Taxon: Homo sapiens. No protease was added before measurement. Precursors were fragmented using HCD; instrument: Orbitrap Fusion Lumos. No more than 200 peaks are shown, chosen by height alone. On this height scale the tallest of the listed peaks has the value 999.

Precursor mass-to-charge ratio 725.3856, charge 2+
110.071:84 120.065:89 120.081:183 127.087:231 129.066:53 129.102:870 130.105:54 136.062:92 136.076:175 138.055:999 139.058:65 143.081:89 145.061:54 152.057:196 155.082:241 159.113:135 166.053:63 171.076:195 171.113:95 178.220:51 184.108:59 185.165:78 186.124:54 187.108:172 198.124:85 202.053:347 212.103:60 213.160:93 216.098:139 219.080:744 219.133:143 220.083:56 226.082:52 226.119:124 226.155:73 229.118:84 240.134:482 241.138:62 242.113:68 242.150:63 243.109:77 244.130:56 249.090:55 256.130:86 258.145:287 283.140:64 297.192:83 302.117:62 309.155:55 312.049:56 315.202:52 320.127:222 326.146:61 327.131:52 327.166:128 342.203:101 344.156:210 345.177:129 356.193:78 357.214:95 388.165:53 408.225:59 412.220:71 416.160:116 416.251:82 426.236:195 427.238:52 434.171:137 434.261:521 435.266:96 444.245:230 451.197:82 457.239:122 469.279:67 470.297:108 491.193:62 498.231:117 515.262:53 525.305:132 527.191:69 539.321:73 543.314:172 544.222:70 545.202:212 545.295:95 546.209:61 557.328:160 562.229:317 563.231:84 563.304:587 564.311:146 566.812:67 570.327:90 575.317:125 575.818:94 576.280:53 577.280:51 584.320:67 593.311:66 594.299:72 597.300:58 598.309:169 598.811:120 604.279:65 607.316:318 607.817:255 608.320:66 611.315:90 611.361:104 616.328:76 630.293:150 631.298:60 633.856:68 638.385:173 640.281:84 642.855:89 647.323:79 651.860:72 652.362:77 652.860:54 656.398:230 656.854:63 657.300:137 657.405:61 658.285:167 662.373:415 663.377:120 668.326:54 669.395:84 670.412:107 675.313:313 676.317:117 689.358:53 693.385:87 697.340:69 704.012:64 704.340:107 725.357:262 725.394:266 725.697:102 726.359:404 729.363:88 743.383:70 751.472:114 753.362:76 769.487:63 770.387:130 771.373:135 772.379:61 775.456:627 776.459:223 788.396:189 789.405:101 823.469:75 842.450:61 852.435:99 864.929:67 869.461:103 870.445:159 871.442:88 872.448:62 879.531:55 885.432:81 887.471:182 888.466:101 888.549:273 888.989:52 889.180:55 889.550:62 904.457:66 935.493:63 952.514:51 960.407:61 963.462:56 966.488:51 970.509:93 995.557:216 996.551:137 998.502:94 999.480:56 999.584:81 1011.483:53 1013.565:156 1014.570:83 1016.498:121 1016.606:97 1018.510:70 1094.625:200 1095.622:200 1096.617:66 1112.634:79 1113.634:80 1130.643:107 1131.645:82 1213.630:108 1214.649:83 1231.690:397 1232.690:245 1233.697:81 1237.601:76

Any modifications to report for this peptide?
Yes - oxidation on M2.

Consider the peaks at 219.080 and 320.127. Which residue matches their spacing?
Subtraction gives 101.047, which matches the residue mass of threonine (T) (101.048).

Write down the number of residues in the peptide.
Peptide length = 13 residues.

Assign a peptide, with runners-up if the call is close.
AM[Oxidation]TNQILVEKSVT (prob. 0.99)

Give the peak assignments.
219.080 b2, 775.456 y7, 563.304 y5, 434.261 y4, 240.134 internal-EK-H2O, 662.373 y6, 1231.690 y11, 607.316 b11-H2O++, 562.229 b5, 675.313 b6, 258.145 internal-EK, 607.817 b11-H2O++ 13C, 1232.690 y11 13C, 155.082 b2-CH4SO, 444.245 internal-VEKS, 776.459 y7 13C, 320.127 b3, 545.202 b5-NH3, 344.156 internal-TNQ, 788.396 b7, 887.471 b8, 187.108 internal-SV, 658.285 b6-NH3, 870.445 b8-NH3, 564.311 y5 13C, 219.133 y2, 216.098 internal-TN, 434.171 b4, 657.300 b6-H2O, 771.373 b7-NH3, 159.113 internal-SV-CO, 770.387 b7-H2O, 345.177 internal-EKS, 327.166 internal-EKS-H2O, 457.239 internal-TNQI, 663.377 y6 13C, 498.231 b5-CH4SO, 676.317 b6 13C, 416.160 b4-H2O, 1213.630 b11-H2O, 470.297 internal-LVEK, 1130.643 y10, 869.461 b8-H2O, 789.405 b7 13C, 342.203 internal-LVE, 1016.606 y9, 435.266 y4 13C, 545.295 y5-H2O, 357.214 internal-VEK, 998.502 b9-H2O, 213.160 internal-LV, 611.315 b6-CH4SO, 120.065 y1, 871.442 b8-NH3 13C, 693.385 parent-CH4SO++, 256.130 b3-CH4SO, 229.118 internal-VE, 563.231 b5 13C, 297.192 internal-KSV-H2O, 416.251 y4-H2O, 1131.645 y10 13C, 1233.697 y11 13C2, 1113.634 y10-H2O 13C, 1112.634 y10-H2O, 356.193 internal-NQI, 185.165 internal-LV-CO, 243.109 internal-NQ, 823.469 b8-CH4SO, 544.222 b5-H2O, 469.279 internal-NQIL, 608.320 b11-H2O++ 13C2, 656.854 b12-H2O++, 242.150 internal-QI, 302.117 b3-H2O, 491.193 internal-M[Oxidation]TNQ, 872.448 b8-NH3 13C2, 241.138 internal-EK-H2O 13C, 772.379 b7-NH3 13C, 546.209 b5-NH3 13C, 326.146 internal-TNQ-H2O, 220.083 b2 13C, 999.480 b9-NH3, 249.090 internal-M[Oxidation]T, 315.202 internal-KSV, 952.514 b9-CH4SO

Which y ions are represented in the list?
y1, y2, y4, y5, y6, y7, y9, y10 and y11.

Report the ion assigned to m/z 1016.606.
The ion y9 gives the peak at m/z 1016.606; it corresponds to the last 9 residues (QILVEKSVT), charge 1+.

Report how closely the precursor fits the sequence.
A theoretical m/z of 725.3845 puts the error at +1.5 ppm.